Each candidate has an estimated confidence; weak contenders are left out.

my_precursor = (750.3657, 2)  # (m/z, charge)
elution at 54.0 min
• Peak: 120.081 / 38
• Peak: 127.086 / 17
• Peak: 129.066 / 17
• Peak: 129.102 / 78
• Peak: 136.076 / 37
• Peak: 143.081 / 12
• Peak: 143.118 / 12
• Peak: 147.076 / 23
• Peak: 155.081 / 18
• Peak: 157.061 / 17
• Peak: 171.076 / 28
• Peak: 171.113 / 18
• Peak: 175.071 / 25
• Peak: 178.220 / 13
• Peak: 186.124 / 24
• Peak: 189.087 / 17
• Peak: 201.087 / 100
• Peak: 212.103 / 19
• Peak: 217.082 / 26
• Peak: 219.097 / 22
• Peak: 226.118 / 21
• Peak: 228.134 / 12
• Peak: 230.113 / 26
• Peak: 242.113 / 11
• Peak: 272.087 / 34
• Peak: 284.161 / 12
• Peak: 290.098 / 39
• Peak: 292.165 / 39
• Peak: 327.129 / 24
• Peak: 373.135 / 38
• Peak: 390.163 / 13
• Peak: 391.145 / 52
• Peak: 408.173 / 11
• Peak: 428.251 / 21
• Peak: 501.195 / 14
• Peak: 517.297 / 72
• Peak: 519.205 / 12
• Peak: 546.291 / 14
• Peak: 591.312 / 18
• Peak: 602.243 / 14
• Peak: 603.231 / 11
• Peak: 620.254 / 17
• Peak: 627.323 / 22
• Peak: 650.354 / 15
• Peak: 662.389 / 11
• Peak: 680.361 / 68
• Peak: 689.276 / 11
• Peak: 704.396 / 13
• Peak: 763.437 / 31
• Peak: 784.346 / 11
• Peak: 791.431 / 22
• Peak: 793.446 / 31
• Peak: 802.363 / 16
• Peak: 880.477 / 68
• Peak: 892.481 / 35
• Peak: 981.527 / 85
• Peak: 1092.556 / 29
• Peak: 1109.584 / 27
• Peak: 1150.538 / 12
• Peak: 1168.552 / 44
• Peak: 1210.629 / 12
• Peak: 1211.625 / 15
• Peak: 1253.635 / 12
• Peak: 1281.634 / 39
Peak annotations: 219.097 is y2; 517.297 is y5; 680.361 is y6; 793.446 is y7; 880.477 is y8; 981.527 is y9; 1109.584 is y10; 1210.629 is y11; 175.071 is b2; 290.098 is b3; 391.145 is b4; 519.205 is b5; 620.254 is b6; 1168.552 is b11; 1281.634 is b12; 201.087 is y2-H2O; 1092.556 is y10-NH3; 546.291 is y10-H2O²⁺; 157.061 is b2-H2O; 272.087 is b3-H2O; 373.135 is b4-H2O; 501.195 is b5-H2O; 602.243 is b6-H2O; 603.231 is b6-NH3; 689.276 is b7-H2O; 802.363 is b8-H2O; 1150.538 is b11-H2O; 147.076 is a2; 1253.635 is a12; 143.118 is internal-GL-CO; 171.076 is internal-TS-H2O; 171.113 is internal-GL; 186.124 is internal-KG; 189.087 is internal-TS; 212.103 is internal-TQ-H2O; 217.082 is internal-DT; 230.113 is internal-TQ; 292.165 is internal-YK; 428.251 is internal-KGLE; 136.076 is immonium Y; 1211.625 is y11 isotope
Rank 1: SSDTQTSLYKGLEA [confident]
Modified residues: none
Calculated monoisotopic mass: 1498.7151 Da
Error: +1.2 ppm
Protein match: Hydroxymethylglutaryl-CoA synthase, mitochondrial (HMGCS2, P54868)
Position in protein: 324-337
Residues whose order the peaks leave open: K10-G11, E13-A14

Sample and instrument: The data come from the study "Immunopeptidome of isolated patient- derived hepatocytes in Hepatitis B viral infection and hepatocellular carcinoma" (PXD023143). Sample origin: Homo sapiens. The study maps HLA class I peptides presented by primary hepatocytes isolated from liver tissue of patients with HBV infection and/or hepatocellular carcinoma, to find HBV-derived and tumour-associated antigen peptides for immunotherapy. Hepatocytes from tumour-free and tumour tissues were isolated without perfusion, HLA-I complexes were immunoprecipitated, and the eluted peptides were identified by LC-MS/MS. Conditions of this sample: extract: HLA-I bound peptides (immunoprecipitation). Was there a digestion step? No, the peptides were measured without protease treatment. Setup: Orbitrap Fusion Lumos, HCD.